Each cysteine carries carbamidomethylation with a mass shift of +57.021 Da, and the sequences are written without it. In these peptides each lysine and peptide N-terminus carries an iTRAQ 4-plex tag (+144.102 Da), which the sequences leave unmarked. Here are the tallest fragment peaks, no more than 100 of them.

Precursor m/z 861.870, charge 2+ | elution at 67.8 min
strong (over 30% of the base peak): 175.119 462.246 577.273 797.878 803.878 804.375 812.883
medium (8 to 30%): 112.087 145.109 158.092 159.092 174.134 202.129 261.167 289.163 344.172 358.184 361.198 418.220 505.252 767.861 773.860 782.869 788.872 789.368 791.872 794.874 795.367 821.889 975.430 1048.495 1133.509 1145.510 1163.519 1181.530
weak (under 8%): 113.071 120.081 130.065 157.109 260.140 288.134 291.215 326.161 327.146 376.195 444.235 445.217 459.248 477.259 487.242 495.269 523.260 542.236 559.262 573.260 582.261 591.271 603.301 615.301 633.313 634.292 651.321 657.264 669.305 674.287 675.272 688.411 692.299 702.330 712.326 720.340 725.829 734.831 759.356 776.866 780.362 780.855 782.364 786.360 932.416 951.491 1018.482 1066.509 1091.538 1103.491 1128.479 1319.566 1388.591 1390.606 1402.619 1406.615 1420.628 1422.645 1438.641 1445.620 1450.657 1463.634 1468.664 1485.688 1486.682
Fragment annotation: 175.119 y1+ +R; 361.198 y2+ +W; 462.246 y3+ +T; 577.273 y4+ +D; 692.299 y5+ +D; 202.129 b1+ +G; 289.163 b2+ +S; 376.195 b3+ +S; 523.260 b4+ +F; 651.321 b5+ +Q; 157.109 y1-H2O+; 158.092 y1-NH3+; 344.172 y2-NH3+; 444.235 y3-H2O+; 445.217 y3-NH3+; 559.262 y4-H2O+; 675.272 y5-NH3+; 712.326 y12-H3PO4++; 358.184 b3-H2O+; 505.252 b4-H2O+; 633.313 b5-H2O+; 634.292 b5-NH3+; 720.340 b6-H3PO4+; 1048.495 b9-H3PO4+; 1163.519 b10-H3PO4+; 582.261 b10-H3PO4++; 1450.657 b12-H3PO4+; 725.829 b12-H3PO4++; 174.134 a1+; 261.167 a2+; 495.269 a4+; 812.883 p-H3PO4++; 260.140 int. TW-CO; 288.134 int. TW; 112.087 immonium R-NH3; 120.081 immonium F; 159.092 immonium W; 145.109 intact tag
Suggested sequence: GSSFQS[+79.9663]GRDDTWR
Match probability: 70%
Also possible: GSS[+79.9663]FQSGRDDTWR 25%
Precursor neutral mass: 1721.725 Da

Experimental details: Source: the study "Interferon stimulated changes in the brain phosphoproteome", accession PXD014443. Species sampled: Mus musculus. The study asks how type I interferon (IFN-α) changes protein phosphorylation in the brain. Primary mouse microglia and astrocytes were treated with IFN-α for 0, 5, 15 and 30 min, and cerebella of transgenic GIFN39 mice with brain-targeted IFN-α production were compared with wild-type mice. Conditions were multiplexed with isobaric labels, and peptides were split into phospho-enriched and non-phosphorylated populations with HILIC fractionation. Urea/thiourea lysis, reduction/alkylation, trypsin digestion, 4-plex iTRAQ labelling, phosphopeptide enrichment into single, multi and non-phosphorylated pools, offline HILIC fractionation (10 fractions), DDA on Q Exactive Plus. Experimental condition: material: primary astrocytes; extract: singly phosphorylated peptides; fraction: 2. Enzyme: trypsin.